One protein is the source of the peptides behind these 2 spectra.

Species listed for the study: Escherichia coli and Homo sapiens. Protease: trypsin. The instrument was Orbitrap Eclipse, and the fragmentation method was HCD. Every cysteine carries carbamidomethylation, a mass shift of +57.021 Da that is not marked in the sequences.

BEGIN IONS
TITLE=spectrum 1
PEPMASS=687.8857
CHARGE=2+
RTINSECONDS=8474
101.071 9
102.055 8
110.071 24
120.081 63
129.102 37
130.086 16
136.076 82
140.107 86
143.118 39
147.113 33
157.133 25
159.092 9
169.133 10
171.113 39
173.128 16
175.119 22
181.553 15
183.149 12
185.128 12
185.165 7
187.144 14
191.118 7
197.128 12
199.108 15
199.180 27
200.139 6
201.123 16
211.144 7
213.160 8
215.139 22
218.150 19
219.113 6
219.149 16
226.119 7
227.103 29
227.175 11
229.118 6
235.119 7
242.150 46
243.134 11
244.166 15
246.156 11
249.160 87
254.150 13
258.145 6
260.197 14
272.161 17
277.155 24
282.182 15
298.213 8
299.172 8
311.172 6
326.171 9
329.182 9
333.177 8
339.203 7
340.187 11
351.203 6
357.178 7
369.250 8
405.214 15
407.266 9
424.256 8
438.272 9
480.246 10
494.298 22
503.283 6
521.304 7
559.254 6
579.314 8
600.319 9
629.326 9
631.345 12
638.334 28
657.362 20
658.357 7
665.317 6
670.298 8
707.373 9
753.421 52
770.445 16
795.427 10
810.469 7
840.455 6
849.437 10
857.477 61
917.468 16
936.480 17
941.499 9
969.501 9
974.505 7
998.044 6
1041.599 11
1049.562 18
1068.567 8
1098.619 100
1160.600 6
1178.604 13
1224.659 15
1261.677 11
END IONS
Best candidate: LYGK(+56.03)SLYSFIK (90%)
Marked peaks:
imm. F	120.081
y1-H2O	129.102
y1-NH3	130.086
imm. Y	136.076
y1	147.113
a2	249.160
y2	260.197
b2	277.155
y5(2+)	329.182
int(YGK(+56.03))	405.214
y3	407.266
y4	494.298
y8(2+)	521.304
y10(2+)	631.345
y5	657.362
y6-NH3	753.421
y6	770.445
y7-NH3	840.455
y7	857.477
y8	1041.599
y9	1098.619
y10	1261.677

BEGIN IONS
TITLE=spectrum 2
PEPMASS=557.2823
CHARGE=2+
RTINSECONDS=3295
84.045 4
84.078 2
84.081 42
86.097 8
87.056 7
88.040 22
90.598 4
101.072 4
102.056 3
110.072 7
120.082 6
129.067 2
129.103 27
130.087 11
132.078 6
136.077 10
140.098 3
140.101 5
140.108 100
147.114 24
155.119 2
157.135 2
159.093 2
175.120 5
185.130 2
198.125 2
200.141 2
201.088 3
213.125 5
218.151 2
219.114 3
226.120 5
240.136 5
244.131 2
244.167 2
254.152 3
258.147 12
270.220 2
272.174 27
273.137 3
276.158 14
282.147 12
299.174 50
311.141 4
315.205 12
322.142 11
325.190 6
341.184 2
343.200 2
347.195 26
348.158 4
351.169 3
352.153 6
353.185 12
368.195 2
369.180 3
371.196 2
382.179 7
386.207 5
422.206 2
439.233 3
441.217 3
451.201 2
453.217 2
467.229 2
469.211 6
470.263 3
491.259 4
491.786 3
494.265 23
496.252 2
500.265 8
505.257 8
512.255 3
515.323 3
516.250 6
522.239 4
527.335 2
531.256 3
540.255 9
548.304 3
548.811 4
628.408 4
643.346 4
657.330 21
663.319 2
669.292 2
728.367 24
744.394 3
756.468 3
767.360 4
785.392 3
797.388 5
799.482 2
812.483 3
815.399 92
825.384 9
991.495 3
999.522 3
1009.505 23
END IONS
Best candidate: NK(+56.03)SAYFAEK (90%)
Marked peaks:
imm. E-H2O	84.045
imm. K-NH3	84.081
a1	87.056
imm. E	102.056
imm. F	120.082
y1-H2O	129.103
y1-NH3	130.087
imm. Y	136.077
y1	147.114
int(AE)	201.088
int(FA)	219.114
y2-H2O	258.147
y2	276.158
b2-NH3	282.147
b2	299.174
int(YF)	311.141
int(SAY)	322.142
int(K(+56.03)SA-H2O)	325.190
int(K(+56.03)SA)	343.200
y3	347.195
int(FAE)	348.158
b3-H2O	368.195
b3-NH3	369.180
int(AYF)	382.179
b3	386.207
b4-H2O	439.233
int(AYFA)	453.217
int(SAYF)	469.211
y8-H2O(2+)	491.259
y4	494.265
y8(2+)	500.265
y5	657.330
y6	728.367
y7-H2O	797.388
y7	815.399
y8	999.522

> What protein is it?
Annexin A4 (ANXA4, P09525, Homo sapiens).

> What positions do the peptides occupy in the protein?
NKSAYFAEK (245-253), LYGKSLYSFIK (290-300).

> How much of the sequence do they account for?
20 of 319 amino acid residues (6%).